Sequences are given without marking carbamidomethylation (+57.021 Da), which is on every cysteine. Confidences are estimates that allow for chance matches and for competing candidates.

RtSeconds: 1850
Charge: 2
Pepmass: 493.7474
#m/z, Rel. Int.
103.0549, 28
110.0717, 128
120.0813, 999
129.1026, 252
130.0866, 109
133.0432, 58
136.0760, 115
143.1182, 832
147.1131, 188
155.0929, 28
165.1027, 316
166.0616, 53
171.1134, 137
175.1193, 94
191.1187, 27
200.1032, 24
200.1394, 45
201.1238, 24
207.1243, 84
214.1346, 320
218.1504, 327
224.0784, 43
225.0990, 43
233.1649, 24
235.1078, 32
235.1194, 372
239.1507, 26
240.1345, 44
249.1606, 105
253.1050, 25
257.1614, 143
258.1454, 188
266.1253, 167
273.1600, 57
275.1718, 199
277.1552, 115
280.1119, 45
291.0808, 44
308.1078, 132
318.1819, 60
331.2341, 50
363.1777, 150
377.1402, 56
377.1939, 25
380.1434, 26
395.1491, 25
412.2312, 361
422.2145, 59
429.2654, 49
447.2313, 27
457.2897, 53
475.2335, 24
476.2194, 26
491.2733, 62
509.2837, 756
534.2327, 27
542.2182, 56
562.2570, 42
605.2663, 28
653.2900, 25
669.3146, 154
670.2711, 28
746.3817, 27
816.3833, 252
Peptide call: GLFCPHQK
Estimated confidence: firm, 99%
Mods: only the fixed ones
Molecular formula: C44H67N13O11S
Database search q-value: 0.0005
From protein: T-cell surface glycoprotein CD5 (CD5, P06127)
Residues: 339-346
Taxon: Homo sapiens
Residues the ladder does not order: G1-L2
Assignments: imm H 110.0717, imm F 120.0813, y1-H2O 129.1026, y1-NH3 130.0866, imm C(cam) 133.0432, a2 143.1182, y1 147.1131, b2 171.1134, int PH-CO 207.1243, int PH 235.1194, y2-H2O 257.1614, y2-NH3 258.1454, int HQ 266.1253, y2 275.1718, int FC-CO 280.1119, int FC 308.1078, b3 318.1819, int PHQ 363.1777, int CPH 395.1491, y3 412.2312, y4-H2O 491.2733, y4 509.2837, int FCPH 542.2182, y5 669.3146, y6 816.3833

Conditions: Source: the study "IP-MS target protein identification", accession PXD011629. Recorded for this sample: material: SDS-PAGE gel band of immunoprecipitate; treatment: immunoprecipitation with monoclonal antibody; extract: antibody pull-down, in-gel digest. Cleaved with trypsin. The experiment used HCD for fragmentation.